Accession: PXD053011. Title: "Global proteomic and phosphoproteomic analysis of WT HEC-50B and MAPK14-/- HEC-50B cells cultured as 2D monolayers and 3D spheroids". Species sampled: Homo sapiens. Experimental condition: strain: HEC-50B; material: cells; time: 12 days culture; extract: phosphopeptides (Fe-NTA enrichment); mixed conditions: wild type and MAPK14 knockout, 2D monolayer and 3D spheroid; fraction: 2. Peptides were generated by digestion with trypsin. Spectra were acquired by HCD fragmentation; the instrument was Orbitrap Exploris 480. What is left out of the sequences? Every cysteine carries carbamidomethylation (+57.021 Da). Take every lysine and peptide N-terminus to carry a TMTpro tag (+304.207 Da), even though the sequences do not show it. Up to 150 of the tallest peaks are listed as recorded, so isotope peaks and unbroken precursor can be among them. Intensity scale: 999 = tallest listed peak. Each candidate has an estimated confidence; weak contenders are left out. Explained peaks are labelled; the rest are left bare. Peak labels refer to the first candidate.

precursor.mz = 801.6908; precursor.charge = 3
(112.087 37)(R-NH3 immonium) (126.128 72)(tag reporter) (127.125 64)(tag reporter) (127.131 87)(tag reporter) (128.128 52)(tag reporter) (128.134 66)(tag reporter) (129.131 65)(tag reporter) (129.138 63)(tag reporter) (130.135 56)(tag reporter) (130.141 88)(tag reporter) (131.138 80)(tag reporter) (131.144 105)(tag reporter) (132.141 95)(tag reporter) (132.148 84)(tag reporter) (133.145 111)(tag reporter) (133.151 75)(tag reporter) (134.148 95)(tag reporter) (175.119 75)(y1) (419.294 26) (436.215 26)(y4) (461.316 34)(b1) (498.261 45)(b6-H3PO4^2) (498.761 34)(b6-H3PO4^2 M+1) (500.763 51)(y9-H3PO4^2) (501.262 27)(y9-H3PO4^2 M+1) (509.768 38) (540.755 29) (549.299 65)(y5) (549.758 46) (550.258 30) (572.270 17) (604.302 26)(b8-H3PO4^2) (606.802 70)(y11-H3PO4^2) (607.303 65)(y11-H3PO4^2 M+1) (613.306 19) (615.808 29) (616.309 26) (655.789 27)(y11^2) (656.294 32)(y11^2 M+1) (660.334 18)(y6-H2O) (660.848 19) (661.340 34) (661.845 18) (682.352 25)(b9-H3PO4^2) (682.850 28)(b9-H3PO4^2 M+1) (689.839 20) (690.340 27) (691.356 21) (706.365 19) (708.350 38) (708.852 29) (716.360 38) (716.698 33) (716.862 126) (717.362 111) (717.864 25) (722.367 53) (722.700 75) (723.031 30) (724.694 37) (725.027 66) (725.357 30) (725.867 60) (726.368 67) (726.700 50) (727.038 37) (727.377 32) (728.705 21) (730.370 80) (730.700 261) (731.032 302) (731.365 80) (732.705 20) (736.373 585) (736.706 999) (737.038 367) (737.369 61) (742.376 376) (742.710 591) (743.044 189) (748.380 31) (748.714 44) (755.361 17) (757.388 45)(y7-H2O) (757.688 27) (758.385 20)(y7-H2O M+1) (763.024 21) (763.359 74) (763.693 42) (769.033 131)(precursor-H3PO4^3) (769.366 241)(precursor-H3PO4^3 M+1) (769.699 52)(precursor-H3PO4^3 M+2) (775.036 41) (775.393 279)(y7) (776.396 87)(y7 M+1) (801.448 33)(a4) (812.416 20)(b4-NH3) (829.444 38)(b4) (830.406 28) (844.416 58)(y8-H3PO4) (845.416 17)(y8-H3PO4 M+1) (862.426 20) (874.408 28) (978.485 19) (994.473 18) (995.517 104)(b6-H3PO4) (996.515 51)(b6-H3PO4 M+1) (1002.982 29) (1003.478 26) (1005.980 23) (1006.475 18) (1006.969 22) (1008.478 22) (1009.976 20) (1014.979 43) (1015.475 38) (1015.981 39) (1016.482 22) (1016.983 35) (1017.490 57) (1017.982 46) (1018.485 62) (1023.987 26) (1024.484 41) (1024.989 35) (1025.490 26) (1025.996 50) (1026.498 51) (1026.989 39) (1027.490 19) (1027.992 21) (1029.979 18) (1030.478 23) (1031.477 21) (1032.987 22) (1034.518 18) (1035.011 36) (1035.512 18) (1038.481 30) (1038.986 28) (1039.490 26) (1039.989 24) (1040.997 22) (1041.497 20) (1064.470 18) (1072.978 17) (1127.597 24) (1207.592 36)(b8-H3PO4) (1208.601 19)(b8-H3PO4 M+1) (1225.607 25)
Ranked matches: {"RHCAPS(+79.97)PDRS(+79.97)PELSSSR": "firm, 99%"}
Mods: phosphorylation on S6 and phosphorylation on S10 | Error: -0.8 ppm | Explained intensity: 32% | Bond coverage: 7 of 16 | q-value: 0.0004 | Protein's organism: Homo sapiens | Neutral mass: 2402.051 Da | Order not fixed by the main ion series: H2-A4, P5-S6, P7-S10, P11-E12